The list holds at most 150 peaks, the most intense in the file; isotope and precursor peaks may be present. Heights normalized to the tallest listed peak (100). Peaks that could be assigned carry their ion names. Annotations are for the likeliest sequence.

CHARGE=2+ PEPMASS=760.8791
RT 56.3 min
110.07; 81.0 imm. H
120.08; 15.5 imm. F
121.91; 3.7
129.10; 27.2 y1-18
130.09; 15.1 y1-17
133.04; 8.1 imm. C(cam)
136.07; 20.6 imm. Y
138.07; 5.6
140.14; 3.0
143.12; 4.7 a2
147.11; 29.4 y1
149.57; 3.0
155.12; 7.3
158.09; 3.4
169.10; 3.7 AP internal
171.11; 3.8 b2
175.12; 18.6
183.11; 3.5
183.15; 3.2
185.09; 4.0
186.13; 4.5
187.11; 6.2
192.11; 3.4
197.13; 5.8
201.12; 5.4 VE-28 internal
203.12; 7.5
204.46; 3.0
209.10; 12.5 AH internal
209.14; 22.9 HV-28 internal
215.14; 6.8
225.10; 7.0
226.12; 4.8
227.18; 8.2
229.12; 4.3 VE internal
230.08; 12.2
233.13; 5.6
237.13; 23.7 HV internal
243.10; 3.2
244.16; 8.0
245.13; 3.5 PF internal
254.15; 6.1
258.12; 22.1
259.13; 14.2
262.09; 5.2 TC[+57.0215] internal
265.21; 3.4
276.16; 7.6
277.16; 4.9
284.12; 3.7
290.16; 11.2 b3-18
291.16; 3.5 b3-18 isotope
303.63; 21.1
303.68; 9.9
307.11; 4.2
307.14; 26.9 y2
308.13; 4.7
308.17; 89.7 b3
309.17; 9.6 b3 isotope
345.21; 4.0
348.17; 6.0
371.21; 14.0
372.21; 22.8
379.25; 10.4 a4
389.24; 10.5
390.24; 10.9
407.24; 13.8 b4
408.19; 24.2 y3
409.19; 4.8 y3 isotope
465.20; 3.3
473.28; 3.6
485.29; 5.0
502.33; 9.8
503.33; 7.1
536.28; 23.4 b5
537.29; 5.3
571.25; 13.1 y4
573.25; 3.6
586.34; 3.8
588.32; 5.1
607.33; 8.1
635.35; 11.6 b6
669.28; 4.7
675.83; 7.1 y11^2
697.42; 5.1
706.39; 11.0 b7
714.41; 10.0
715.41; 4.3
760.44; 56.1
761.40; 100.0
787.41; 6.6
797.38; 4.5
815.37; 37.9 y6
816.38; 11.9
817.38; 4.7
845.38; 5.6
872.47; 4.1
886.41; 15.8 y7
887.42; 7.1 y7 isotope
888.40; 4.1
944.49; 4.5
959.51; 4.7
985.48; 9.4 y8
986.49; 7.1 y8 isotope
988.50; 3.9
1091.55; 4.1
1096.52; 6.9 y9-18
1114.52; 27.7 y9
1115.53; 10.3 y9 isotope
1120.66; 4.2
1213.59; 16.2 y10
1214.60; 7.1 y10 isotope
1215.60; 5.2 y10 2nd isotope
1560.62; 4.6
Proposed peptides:
#1 VAHVEVAPFYTC[+57.0215]K (very strong)
Modified residues: carbamidomethylation on C12; Formula: C70H105N17O19S; Precursor mass error: -3.7 ppm; Bonds covered: 10 of 12; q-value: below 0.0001; Protein: Solute carrier family 53 member 1 (XPR1, Q9UBH6); Protein positions: 177-189; Organism: Homo sapiens; Measured neutral mass: 1519.744 Da

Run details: The study covers Caenorhabditis elegans and Homo sapiens. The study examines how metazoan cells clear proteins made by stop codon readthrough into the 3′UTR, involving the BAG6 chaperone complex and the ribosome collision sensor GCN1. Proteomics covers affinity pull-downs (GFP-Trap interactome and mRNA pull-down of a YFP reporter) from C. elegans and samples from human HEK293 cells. The sample was digested using trypsin. These are HCD spectra acquired on Q Exactive HF.